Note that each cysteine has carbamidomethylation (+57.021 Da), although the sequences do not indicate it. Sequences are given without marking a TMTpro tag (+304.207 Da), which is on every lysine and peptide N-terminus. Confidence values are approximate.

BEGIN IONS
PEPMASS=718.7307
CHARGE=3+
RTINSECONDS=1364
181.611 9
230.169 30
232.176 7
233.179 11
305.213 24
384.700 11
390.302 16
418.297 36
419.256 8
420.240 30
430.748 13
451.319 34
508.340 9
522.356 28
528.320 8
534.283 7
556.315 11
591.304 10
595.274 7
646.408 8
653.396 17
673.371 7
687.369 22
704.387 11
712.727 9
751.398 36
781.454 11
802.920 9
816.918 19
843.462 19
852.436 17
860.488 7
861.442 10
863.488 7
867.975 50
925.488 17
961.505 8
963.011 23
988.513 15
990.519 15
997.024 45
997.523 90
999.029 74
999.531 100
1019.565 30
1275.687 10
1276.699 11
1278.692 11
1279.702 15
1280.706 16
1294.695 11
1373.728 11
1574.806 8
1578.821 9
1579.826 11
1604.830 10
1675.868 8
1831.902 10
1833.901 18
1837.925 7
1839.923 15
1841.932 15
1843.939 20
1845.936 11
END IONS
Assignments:
mz,ion
451.319,y(1) +K
522.356,y(2) +A
653.396,y(3) +M
781.454,y(4) +Q
1294.695,y(9)
867.975,y(13)(2+)
420.240,b(1) +D
534.283,b(2) +N
591.304,b(3) +G
704.387,b(4) +I
860.488,b(5) +R
430.748,b(5)(2+)
1373.728,b(10)
687.369,b(10)(2+)
751.398,b(11)(2+) +Q
816.918,b(12)(2+) +M
852.436,b(13)(2+) +A
843.462,b(5)-NH3
712.727,p-H2O(3+)
305.213,tag ion
Top candidate: DNGIRPSSLEQMAK 0.99
Elemental formula: C79[13C]14H158N22[15N]4O29S; Share of listed intensity explained: 32%; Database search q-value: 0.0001; From protein: Trifunctional enzyme subunit beta, mitochondrial (HADHB, P55084); Species: Homo sapiens; Precursor neutral mass: 2153.170 Da

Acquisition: In terms of species, the sample is from Homo sapiens. Digestion: trypsin. MS instrument: Orbitrap Eclipse | fragmentation: HCD.